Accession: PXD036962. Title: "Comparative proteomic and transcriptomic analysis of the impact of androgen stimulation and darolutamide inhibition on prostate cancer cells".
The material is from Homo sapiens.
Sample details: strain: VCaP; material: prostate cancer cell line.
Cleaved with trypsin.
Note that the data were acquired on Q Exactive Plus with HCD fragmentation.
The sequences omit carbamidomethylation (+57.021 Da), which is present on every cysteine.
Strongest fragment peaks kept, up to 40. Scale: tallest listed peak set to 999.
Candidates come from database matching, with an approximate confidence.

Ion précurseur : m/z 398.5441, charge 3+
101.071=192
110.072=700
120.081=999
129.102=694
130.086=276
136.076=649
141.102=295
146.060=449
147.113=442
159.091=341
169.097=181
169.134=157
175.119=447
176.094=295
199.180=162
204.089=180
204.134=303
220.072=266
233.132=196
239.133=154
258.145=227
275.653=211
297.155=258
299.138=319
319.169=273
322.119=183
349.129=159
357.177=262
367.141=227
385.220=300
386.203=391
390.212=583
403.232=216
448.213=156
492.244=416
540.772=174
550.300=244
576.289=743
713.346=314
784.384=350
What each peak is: 175.119 [y1] | 319.169 [y3] | 390.212 [y4] | 576.289 [y5] | 713.346 [y6] | 357.177 [y6^2+] | 784.384 [y7] | 492.244 [y9^2+] | 540.772 [y10^2+] | 448.213 [y8-17^2+] | 297.155 [PAQ internal] | 101.071 [immonium Q] | 110.072 [immonium H] | 159.091 [immonium W]
Candidate: LPAQAHWASGR (prob. 99%)
Modifications: none | Theoretical neutral mass: 1192.6101 Da | Explained intensity: 39% | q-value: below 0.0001 | Species: Homo sapiens | Measured neutral mass: 1192.610 Da | Stretches of unproven order: A3-Q4, S9-G10